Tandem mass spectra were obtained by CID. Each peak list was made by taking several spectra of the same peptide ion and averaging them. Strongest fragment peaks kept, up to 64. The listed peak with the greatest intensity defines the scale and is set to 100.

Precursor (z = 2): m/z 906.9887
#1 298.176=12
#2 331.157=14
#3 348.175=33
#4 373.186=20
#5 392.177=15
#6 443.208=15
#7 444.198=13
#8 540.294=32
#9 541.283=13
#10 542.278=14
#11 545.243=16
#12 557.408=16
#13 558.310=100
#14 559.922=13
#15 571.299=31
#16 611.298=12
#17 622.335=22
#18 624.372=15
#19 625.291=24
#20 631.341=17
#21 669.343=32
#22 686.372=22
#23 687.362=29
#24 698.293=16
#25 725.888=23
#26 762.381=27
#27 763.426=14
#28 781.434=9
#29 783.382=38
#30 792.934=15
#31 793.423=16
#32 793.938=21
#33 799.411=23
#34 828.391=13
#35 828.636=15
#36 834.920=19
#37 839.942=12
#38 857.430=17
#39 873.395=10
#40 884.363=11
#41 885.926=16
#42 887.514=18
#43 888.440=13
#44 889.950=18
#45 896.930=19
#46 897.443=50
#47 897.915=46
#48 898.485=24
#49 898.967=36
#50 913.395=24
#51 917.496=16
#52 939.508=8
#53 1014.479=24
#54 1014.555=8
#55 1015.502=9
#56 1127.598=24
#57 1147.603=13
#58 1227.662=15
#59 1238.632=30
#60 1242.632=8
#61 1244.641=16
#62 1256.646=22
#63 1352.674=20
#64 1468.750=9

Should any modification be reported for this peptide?
No modifications to list.

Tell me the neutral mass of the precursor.
With 1.00728 as the proton mass, (m/z − 1.00728) × 2 = 1811.963 Da.

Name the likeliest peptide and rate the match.
VEVDKDLQSLQPLSNK (99%)

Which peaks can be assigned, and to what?
558.310 -> y5; 348.175 -> y3; 669.343 -> y6-NH3; 540.294 -> y5-H2O; 571.299 -> b5; 1238.632 -> b11-NH3; 1127.598 -> b10; 898.485 -> prec-NH3 2+; 1014.479 -> b9; 799.411 -> b7; 686.372 -> y6; 1352.674 -> b12; 857.430 -> y15 2+; 793.423 -> y14 2+ M+1; 792.934 -> y14 2+; 443.208 -> b4; 331.157 -> y3-NH3; 444.198 -> int(DLQS); 541.283 -> y5-NH3; 298.176 -> int(PLS); 1468.750 -> y13-NH3; 781.434 -> b7-H2O; 1014.555 -> y9; 1242.632 -> y11

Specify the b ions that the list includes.
b4, b5, b7, b9, b10 and b12.

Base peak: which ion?
That peak, m/z 558.310, is y5: the last 5 residues (PLSNK), charge 1+.